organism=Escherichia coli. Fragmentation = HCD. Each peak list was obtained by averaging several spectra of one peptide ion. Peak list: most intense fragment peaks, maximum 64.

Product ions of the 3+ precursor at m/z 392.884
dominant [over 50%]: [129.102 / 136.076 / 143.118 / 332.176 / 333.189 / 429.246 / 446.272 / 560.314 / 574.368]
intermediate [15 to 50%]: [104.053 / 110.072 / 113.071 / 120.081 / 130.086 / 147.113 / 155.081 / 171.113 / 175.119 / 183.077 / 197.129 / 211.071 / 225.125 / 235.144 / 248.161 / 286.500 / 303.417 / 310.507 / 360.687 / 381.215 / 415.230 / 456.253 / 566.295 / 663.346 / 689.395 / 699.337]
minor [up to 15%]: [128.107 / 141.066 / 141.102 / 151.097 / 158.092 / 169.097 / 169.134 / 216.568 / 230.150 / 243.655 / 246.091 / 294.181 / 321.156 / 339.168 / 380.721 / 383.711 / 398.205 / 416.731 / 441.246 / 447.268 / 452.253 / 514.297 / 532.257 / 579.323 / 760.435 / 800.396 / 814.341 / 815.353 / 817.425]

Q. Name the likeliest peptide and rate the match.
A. TKANVPGGASFK [very strong]

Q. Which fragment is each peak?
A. 129.10 y1-H2O, 332.18 y7 2+, 566.30 y6, 147.11 y1, 663.35 y7, 130.09 y1-NH3, 415.23 b4, 381.22 y3, 120.08 imm. F, 294.18 y2, 230.15 b2, 514.30 b5, 398.21 b4-NH3, 452.25 y4, 151.10 b3 2+

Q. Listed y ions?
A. y1, y2, y3, y4, y6 and y7.

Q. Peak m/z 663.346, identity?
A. The ion at m/z 663.346 is y7, corresponding to the last 7 residues (PGGASFK), charge 1+.

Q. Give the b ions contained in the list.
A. b2, b3, b4 and b5.